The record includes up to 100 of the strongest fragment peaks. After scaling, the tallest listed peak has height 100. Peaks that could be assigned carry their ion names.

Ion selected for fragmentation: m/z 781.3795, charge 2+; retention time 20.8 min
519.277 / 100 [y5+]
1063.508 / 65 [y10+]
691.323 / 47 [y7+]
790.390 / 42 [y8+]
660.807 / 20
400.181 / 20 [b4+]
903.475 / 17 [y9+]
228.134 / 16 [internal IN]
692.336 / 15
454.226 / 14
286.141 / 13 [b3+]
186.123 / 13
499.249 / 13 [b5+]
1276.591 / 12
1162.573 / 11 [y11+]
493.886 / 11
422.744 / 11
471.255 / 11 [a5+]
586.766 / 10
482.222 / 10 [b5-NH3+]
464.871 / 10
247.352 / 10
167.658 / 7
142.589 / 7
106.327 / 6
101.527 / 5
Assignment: GDINVC[+57.0215]IVGDPSTSK, 0.99
Elemental formula: C64H108N18O25S | Calculated monoisotopic mass: 1560.7454 Da | Error: -0.6 ppm | Intensity explained: 71% | Bonds covered: 7 of 14 | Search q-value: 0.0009 | Precursor neutral mass: 1560.744 Da | Order not shown by the fragments: G1-I3, G9-D10, P11-K15

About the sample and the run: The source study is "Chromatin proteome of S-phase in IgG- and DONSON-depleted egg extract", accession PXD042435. This one is from Xenopus laevis. Sample conditions: material: egg extract replicating chromatin; fraction: band 06. Proteins were digested with trypsin. The instrument was Orbitrap Fusion Lumos.